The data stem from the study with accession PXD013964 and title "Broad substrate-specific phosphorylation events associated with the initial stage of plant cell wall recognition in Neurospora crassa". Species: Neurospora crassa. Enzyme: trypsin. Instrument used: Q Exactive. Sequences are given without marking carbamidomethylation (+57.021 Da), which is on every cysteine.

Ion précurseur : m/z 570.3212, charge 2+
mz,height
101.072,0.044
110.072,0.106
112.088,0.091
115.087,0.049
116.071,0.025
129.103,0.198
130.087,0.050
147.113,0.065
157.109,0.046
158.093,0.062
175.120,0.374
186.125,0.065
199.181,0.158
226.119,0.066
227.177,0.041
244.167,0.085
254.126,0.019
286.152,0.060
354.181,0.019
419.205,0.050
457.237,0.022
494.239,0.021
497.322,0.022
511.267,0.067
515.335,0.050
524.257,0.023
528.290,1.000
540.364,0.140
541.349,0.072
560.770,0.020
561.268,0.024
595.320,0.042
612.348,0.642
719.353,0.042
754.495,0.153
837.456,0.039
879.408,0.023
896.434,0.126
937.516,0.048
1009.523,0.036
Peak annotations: 175.12 [y1 +R] | 528.29 [y4 +PQQ] | 457.24 [y7++ +NRD] | 227.18 [b2 +LL] | 497.32 [b4 +NR] | 612.35 [b5 +D] | 837.46 [b7 +PQ] | 157.11 [y1-H2O] | 158.09 [y1-NH3] | 286.15 [y2-NH3] | 511.27 [y4-NH3] | 896.43 [y7-NH3] | 1009.52 [y8-NH3] | 595.32 [b5-NH3] | 199.18 [a2] | 226.12 [int PQ] | 354.18 [int PQQ] | 101.07 [imm Q] | 112.09 [imm R-NH3]
Proposed sequence: LLNRDPQQR
Match probability: 0.90
Other contenders: n/a
Modified residues: none
Elemental formula: C47H82N18O15
Calculated monoisotopic mass: 1138.6207 Da
Precursor mass error: +6.3 ppm
Matched intensity: 69%
Bond coverage: 5 of 8
Stretches of unproven order: N3-R4, P6-Q7